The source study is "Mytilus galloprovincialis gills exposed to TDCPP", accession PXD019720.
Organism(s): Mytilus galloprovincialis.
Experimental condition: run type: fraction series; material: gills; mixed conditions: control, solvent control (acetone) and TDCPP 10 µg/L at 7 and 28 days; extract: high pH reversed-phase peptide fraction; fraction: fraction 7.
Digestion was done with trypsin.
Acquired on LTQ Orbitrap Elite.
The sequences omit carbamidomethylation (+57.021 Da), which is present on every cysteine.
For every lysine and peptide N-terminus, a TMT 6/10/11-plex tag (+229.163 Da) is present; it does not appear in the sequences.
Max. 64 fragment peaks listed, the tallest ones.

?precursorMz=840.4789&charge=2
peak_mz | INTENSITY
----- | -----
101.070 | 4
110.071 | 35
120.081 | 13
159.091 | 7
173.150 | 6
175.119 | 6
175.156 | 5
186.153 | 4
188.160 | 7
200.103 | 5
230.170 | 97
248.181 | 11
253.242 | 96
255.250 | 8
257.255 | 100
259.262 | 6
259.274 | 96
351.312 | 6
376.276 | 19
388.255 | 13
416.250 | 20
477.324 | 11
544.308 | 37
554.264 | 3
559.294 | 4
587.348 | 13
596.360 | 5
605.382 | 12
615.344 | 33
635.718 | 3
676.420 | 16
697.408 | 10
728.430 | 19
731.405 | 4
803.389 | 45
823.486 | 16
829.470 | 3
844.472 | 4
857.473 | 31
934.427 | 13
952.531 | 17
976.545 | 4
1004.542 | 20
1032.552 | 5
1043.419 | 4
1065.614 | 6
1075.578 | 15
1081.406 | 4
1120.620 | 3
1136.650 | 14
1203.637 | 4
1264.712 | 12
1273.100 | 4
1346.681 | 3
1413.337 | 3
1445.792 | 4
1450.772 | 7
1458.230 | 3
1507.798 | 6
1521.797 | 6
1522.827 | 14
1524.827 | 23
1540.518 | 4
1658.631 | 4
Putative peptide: WQAIEFAQTK
Match probability: 99%
Modified residues: only the fixed ones
Monoisotopic mass: 1678.9448 Da
Matched intensity: 44%
Order taken from the database: none
Fragment ions: 376.276 y1 +K | 477.324 y2 +T | 605.382 y3 +Q | 676.420 y4 +A | 823.486 y5 +F | 952.531 y6 +E | 1065.614 y7 +I | 1136.650 y8 +A | 1264.712 y9 +Q | 416.250 b1 +W | 544.308 b2 +Q | 615.344 b3 +A | 728.430 b4 +I | 857.473 b5 +E | 1004.542 b6 +F | 1075.578 b7 +A | 1203.637 b8 +Q | 388.255 a1 | 587.348 a3 | 976.545 a6 | 101.070 imm Q | 120.081 imm F | 159.091 imm W | 230.170 cleaved tag